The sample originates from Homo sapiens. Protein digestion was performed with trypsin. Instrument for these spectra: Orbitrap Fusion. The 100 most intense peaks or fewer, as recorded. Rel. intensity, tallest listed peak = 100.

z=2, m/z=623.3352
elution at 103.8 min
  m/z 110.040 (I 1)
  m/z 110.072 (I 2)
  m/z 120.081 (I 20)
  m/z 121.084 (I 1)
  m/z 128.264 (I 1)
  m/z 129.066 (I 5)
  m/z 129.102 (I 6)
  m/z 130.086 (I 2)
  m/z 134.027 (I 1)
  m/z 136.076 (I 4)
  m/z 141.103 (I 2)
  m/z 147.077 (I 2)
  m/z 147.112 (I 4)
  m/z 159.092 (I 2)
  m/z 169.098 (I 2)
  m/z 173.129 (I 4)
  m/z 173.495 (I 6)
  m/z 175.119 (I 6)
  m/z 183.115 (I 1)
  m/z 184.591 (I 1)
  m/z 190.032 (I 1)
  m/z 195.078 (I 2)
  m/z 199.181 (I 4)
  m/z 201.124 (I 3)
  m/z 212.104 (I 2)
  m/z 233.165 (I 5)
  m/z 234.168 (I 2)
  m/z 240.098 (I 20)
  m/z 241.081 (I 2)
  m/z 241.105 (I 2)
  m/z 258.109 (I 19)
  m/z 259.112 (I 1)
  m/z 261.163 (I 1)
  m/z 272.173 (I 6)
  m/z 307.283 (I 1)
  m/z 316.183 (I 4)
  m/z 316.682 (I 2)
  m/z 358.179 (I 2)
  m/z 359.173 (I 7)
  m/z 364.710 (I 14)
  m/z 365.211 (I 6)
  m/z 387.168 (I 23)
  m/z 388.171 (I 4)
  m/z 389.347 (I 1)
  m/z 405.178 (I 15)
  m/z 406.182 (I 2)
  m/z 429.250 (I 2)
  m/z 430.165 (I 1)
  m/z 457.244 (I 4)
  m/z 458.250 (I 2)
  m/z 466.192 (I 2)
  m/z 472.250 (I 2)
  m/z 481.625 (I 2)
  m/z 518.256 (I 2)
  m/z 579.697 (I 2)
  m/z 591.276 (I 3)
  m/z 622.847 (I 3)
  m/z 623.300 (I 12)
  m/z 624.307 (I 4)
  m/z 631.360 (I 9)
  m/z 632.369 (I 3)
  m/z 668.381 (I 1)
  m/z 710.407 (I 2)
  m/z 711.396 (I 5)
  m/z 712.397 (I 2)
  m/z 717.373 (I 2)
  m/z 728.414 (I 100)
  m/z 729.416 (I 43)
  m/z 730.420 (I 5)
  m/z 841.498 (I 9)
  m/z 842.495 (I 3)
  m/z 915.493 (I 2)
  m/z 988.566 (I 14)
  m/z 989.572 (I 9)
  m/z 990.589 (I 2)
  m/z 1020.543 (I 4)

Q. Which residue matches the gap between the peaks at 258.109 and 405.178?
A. The gap is 147.069, which matches phenylalanine (F), residue mass 147.068.

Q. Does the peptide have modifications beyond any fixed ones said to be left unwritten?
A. No, there is none to report.

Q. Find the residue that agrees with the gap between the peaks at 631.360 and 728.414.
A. Observed difference: 97.054. Matching residue: proline (P). Residue mass: 97.053.

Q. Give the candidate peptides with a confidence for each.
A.
1) EQFIPPYVPR (confident)

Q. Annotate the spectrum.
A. 175.12 is y_1+, 272.17 is y_2+, 631.36 is y_5+, 316.18 is y_5++, 728.41 is y_6+, 364.71 is y_6++, 841.50 is y_7+, 988.57 is y_8+, 258.11 is b_2+, 405.18 is b_3+, 240.10 is b_2-H2O+, 241.08 is b_2-NH3+, 387.17 is b_3-H2O+, 233.17 is internal FI-CO, 261.16 is internal FI, 358.18 is internal PPY, 457.24 is internal PPYV, 120.08 is F immonium, 136.08 is Y immonium, 121.08 is F immonium isotope, 234.17 is internal FI-CO isotope, 259.11 is b_2+ isotope, 316.68 is y_5++ isotope, 365.21 is y_6++ isotope, 388.17 is b_3-H2O+ isotope, 406.18 is b_3+ isotope, 458.25 is internal PPYV isotope, 632.37 is y_5+ isotope, 729.42 is y_6+ isotope, 730.42 is y_6+ 2nd isotope, 842.50 is y_7+ isotope, 989.57 is y_8+ isotope

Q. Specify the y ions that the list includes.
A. y1, y2, y5, y6, y7 and y8.

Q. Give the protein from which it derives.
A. Epidermal growth factor receptor kinase substrate 8 (EPS8, Q12929), residues 423 to 432.

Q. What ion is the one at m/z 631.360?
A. m/z 631.360: y_5+, the last 5 residues (PYVPR), charge 1+.